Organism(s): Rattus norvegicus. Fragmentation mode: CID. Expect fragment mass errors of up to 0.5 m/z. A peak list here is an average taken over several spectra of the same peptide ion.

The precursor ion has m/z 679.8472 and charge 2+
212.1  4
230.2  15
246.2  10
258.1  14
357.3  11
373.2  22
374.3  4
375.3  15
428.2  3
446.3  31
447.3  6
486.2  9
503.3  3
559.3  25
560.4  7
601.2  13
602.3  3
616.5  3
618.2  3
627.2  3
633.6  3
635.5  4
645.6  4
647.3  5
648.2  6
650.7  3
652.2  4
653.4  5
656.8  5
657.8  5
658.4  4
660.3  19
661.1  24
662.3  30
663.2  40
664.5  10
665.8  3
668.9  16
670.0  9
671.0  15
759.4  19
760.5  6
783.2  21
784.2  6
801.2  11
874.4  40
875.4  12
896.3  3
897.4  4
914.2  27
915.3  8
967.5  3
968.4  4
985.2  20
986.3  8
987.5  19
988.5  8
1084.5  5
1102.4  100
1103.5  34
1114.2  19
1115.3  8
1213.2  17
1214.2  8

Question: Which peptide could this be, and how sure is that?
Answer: C(+39.99)LDLDSIIAEVK, 99%

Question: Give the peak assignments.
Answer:
1102.4	y10
874.4	y8
1103.5	y10 13C
446.3	y4
559.3	y5
759.4	y7
987.5	y9
375.3	y3
671.0	parent-H2O++
875.4	y8 13C
246.2	y2
988.5	y9 13C
560.4	y5 13C
760.5	y7 13C
447.3	y4 13C
1084.5	y10-H2O
428.2	y4-H2O

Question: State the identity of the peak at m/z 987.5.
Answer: The identity of the m/z 987.5 peak is y9: the last 9 residues (LDSIIAEVK), charge 1+.

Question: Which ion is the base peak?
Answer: Identity of m/z 1102.4: y10 - the last 10 residues (DLDSIIAEVK), charge 1+.

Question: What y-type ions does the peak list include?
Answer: y2, y3, y4, y5, y7, y8, y9 and y10.